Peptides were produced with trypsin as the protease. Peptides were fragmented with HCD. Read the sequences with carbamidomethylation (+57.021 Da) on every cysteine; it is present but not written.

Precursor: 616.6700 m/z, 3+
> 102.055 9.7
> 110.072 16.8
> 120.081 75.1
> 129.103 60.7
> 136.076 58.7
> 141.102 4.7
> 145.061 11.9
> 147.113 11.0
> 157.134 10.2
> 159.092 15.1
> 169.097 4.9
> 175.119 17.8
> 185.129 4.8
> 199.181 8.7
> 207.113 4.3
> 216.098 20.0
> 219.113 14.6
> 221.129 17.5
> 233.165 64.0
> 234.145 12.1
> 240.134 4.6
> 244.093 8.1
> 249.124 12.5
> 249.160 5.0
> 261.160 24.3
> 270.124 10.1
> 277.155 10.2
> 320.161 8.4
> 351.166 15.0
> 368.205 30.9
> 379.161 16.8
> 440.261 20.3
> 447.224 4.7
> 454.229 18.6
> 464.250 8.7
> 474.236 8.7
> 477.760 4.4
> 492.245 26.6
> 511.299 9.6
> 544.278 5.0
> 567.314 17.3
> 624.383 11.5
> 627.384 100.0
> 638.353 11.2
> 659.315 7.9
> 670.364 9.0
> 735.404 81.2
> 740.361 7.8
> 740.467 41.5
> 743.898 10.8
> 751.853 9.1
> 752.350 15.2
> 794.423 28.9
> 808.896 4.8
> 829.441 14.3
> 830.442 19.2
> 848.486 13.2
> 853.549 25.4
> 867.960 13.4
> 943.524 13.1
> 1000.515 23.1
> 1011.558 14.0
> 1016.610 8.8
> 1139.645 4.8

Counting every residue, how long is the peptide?
16 residues long.

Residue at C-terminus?
Lysine, i.e. K.

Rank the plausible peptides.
{"IFTFAEKYLPALGYSK": "very strong, 99%"}

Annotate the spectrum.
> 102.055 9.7 [E immonium]
> 110.072 16.8 [?]
> 120.081 75.1 [F immonium]
> 129.103 60.7 [y1-H2O]
> 136.076 58.7 [Y immonium]
> 141.102 4.7 [int PA-CO]
> 145.061 11.9 [?]
> 147.113 11.0 [y1]
> 157.134 10.2 [int AL-CO]
> 159.092 15.1 [?]
> 169.097 4.9 [int PA]
> 175.119 17.8 [?]
> 185.129 4.8 [int AL]
> 199.181 8.7 [?]
> 207.113 4.3 [?]
> 216.098 20.0 [?]
> 219.113 14.6 [int FA]
> 221.129 17.5 [int FT-CO]
> 233.165 64.0 [a2]
> 234.145 12.1 [y2]
> 240.134 4.6 [?]
> 244.093 8.1 [?]
> 249.124 12.5 [int FT]
> 249.160 5.0 [int YL-CO]
> 261.160 24.3 [b2]
> 270.124 10.1 [?]
> 277.155 10.2 [int YL]
> 320.161 8.4 [int TFA]
> 351.166 15.0 [?]
> 368.205 30.9 [y7(2+)]
> 379.161 16.8 [?]
> 440.261 20.3 [?]
> 447.224 4.7 [?]
> 454.229 18.6 [y4]
> 464.250 8.7 [?]
> 474.236 8.7 [?]
> 477.760 4.4 [?]
> 492.245 26.6 [b8-NH3(2+)]
> 511.299 9.6 [?]
> 544.278 5.0 [?]
> 567.314 17.3 [y5]
> 624.383 11.5 [?]
> 627.384 100.0 [?]
> 638.353 11.2 [y6]
> 659.315 7.9 [?]
> 670.364 9.0 [y12(2+)]
> 735.404 81.2 [y7]
> 740.361 7.8 [?]
> 740.467 41.5 [?]
> 743.898 10.8 [y13(2+)]
> 751.853 9.1 [?]
> 752.350 15.2 [?]
> 794.423 28.9 [y14(2+)]
> 808.896 4.8 [?]
> 829.441 14.3 [?]
> 830.442 19.2 [?]
> 848.486 13.2 [y8]
> 853.549 25.4 [?]
> 867.960 13.4 [y15(2+)]
> 943.524 13.1 [?]
> 1000.515 23.1 [b8]
> 1011.558 14.0 [y9]
> 1016.610 8.8 [?]
> 1139.645 4.8 [y10]

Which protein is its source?
Tyrosine--tRNA ligase, cytoplasmic (YARS1, P54577), residues 191 to 206.

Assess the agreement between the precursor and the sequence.
The calculated m/z comes out at 616.6696, for an error of +0.7 ppm.